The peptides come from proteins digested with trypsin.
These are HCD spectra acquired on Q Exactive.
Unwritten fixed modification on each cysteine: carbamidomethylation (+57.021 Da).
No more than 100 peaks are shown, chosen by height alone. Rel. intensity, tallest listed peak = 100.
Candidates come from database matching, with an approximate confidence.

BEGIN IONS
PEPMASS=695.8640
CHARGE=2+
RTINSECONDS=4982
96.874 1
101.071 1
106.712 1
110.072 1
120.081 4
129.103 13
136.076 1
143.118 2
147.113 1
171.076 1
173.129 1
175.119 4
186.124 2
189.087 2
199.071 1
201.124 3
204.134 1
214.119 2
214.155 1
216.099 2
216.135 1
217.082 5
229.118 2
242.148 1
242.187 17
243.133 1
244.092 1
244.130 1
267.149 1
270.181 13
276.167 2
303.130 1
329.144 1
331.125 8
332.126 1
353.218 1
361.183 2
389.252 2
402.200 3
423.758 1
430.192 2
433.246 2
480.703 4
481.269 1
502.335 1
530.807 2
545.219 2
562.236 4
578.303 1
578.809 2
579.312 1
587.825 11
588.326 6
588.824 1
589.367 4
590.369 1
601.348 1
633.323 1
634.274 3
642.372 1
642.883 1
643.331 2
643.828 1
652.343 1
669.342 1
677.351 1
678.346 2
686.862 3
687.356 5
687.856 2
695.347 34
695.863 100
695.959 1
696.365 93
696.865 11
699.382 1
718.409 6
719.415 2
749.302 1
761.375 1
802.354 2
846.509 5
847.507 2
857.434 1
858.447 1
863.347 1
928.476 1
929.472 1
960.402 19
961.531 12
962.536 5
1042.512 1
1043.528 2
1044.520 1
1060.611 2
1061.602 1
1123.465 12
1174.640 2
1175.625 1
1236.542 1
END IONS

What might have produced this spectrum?
SENVDKESLLTR [confident]

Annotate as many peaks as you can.
* 175.119 = y1
* 189.087 = a2
* 199.071 = b2-H2O
* 217.082 = b2
* 276.167 = y2
* 303.130 = a3
* 329.144 = int NVD
* 331.125 = b3
* 332.126 = b3 13C
* 389.252 = y3
* 402.200 = a4
* 423.758 = y7++
* 430.192 = b4
* 481.269 = y8++
* 502.335 = y4
* 530.807 = y9++
* 545.219 = b5
* 587.825 = y10++
* 588.326 = y10++ 13C
* 588.824 = y10++ 13C2
* 589.367 = y5
* 590.369 = y5 13C
* 652.343 = y11++
* 686.862 = prec-H2O++
* 687.356 = prec-NH3++
* 687.856 = prec-NH3++ 13C
* 695.863 = prec++
* 696.365 = prec++ 13C
* 696.865 = prec++ 13C2
* 718.409 = y6
* 719.415 = y6 13C
* 802.354 = b7
* 846.509 = y7
* 847.507 = y7 13C
* 961.531 = y8
* 962.536 = y8 13C
* 1060.611 = y9
* 1174.640 = y10

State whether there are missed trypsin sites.
1 (after K6).